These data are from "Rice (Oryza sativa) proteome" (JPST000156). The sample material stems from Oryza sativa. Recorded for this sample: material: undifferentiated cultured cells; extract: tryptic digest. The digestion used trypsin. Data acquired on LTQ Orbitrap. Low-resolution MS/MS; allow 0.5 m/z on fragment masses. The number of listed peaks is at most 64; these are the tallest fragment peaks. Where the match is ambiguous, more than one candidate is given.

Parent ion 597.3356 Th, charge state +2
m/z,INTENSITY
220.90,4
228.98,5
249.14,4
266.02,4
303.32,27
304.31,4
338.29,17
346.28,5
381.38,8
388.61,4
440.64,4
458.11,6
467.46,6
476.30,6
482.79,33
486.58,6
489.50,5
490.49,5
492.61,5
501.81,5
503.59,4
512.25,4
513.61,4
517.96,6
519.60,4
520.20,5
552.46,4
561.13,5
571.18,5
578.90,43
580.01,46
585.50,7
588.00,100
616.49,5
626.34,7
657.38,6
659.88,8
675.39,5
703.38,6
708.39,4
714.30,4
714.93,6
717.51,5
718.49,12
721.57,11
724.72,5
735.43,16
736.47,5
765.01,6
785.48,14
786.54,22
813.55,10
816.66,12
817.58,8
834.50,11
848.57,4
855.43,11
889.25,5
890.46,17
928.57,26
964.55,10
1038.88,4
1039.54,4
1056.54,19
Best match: HQDVDIVVIR, very strong
Modified residues: none
Formula: C52H88N16O16
Calculated mass: 1192.6564 Da
Share of listed intensity explained: 25%
Backbone bonds with an ion: 4 of 9
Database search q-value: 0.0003
Precursor neutral mass: 1192.657 Da
Fragment matches: 249.14 b2-NH3 | 266.02 b2 | 588.00 precursor-H2O++ | 708.39 b6 | 813.55 y7 | 928.57 y8 | 1039.54 y9-NH3 | 1056.54 y9